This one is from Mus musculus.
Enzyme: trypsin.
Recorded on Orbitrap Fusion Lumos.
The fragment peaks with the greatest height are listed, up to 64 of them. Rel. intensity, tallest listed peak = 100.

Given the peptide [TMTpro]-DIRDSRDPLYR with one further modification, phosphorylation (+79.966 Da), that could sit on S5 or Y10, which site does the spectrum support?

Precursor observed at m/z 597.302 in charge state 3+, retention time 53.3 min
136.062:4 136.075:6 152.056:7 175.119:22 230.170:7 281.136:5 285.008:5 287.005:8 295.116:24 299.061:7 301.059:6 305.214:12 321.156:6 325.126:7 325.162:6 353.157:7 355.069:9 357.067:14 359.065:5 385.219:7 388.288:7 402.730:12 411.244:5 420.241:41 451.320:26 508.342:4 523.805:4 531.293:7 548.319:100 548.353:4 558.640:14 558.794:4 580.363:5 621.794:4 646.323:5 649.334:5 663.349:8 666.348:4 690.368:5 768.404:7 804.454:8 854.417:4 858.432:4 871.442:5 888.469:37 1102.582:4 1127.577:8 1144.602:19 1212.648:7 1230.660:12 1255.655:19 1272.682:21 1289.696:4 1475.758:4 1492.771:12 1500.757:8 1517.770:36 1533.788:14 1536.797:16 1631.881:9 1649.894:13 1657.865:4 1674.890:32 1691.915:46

y4 at 548.319, b7++ at 621.794 and y5 at 663.349 can be explained by S5 but not by Y10. Modification site S5, peptide [TMTpro]-DIRDS[Phospho]RDPLYR.

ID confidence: very strong, 99%
What each peak is:
m/z 175.119: y1
m/z 548.319: y4
m/z 663.349: y5
m/z 420.241: b1
m/z 804.454: b4
m/z 402.730: b4++
m/z 621.794: b7++
m/z 321.156: y2-NH3
m/z 531.293: y4-NH3
m/z 646.323: y5-NH3
m/z 888.469: y7-H3PO4
m/z 1272.682: y10-H3PO4
m/z 1144.602: b7-H3PO4
m/z 385.219: internal IRD
m/z 136.075: Imm-Y
m/z 305.214: intact tag